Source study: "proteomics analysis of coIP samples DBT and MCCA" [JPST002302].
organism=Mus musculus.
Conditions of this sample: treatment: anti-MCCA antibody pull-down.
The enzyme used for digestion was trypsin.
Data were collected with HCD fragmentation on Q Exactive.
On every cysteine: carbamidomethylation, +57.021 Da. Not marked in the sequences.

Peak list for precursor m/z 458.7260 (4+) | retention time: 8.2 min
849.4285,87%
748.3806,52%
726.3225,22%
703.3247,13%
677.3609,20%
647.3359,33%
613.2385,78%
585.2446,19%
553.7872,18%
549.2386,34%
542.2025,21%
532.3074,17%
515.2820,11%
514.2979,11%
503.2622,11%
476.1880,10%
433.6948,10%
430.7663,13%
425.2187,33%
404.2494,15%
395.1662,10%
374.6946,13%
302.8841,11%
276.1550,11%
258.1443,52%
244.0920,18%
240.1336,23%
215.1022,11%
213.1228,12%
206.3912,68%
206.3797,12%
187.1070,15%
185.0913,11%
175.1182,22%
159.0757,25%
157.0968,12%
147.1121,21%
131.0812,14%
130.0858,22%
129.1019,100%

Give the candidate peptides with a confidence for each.
M(ox)AHEGALTGVTTDQKEK
Probability: 99%
Not ruled out: none close

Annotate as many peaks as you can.
y(1)-H2O at 129.1019, y(1)-NH3 at 130.0858, internal TG-CO at 131.0812, y(1) at 147.1121, internal GV at 157.0968, internal TG at 159.0757, internal DQ at 244.0920, y(2)-H2O at 258.1443, y(2) at 276.1550, y(6)^2 at 374.6946, internal AHEG at 395.1662, y(3) at 404.2494, y(7)^2 at 425.2187, b(9)-H2O^2 at 433.6948, y(9)^2 at 503.2622, y(4)-H2O at 514.2979, y(4)-NH3 at 515.2820, y(4) at 532.3074, b(5) at 542.2025, b(6)-CH4SO at 549.2386, y(10)^2 at 553.7872, a(6) at 585.2446, b(6) at 613.2385, y(5) at 647.3359, b(7) at 726.3225, y(6) at 748.3806, y(7) at 849.4285

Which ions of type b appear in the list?
b5, b6 and b7.

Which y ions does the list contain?
y1, y2, y3, y4, y5, y6, y7, y9 and y10.